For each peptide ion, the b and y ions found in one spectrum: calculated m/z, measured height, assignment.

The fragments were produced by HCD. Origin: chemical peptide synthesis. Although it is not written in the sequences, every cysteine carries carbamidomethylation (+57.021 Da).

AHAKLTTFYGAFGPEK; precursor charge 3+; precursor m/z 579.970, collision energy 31
'147.113','7' [y(1)]
'209.103','35' [b(2)]
'280.140','11' [b(3)]
'362.211','3' [b(7) 2+]
'373.208','22' [y(3)]
'408.235','4' [b(4)]
'430.230','36' [y(4)]
'434.714','5' [y(8) 2+]
'435.745','3' [b(8) 2+]
'521.319','7' [b(5)]
'545.788','2' [b(10) 2+]
'577.298','31' [y(5)]
'581.306','2' [b(11) 2+]
'622.367','5' [b(6)]
'648.335','17' [y(6)]
'705.357','100' [y(7)]
'723.415','6' [b(7)]
'765.404','4' [y(14) 2+]
'868.420','59' [y(8)]
'870.483','12' [b(8)]
'1015.488','13' [y(9)]
'1116.536','4' [y(10)]
'1217.584','3' [y(11)]
'1330.668','3' [y(12)]

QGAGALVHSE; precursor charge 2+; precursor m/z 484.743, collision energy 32
'148.060','80' [y(1)]
'186.087','15' [b(2)]
'235.092','21' [y(2)]
'257.124','12' [b(3)]
'292.656','5' [y(5) 2+]
'367.701','5' [b(8) 2+]
'372.151','100' [y(3)]
'392.203','4' [y(8) 2+]
'411.217','15' [b(9) 2+]
'471.220','48' [y(4)]
'584.304','54' [y(5)]
'655.341','25' [y(6)]
'712.362','46' [y(7)]
'783.400','16' [y(8)]
'821.426','8' [b(9)]
'840.421','17' [y(9)]

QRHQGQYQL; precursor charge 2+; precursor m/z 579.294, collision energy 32
'132.102','11' [y(1)]
'260.160','21' [y(2)]
'285.167','27' [b(2)]
'368.186','100' [b(6) 2+]
'422.226','33' [b(3)]
'423.224','21' [y(3)]
'449.718','81' [b(7) 2+]
'513.747','80' [b(8) 2+]
'550.284','45' [b(4)]
'551.282','13' [y(4)]
'607.306','22' [b(5)]
'735.365','82' [b(6)]
'736.362','32' [y(6)]
'898.428','69' [b(7)]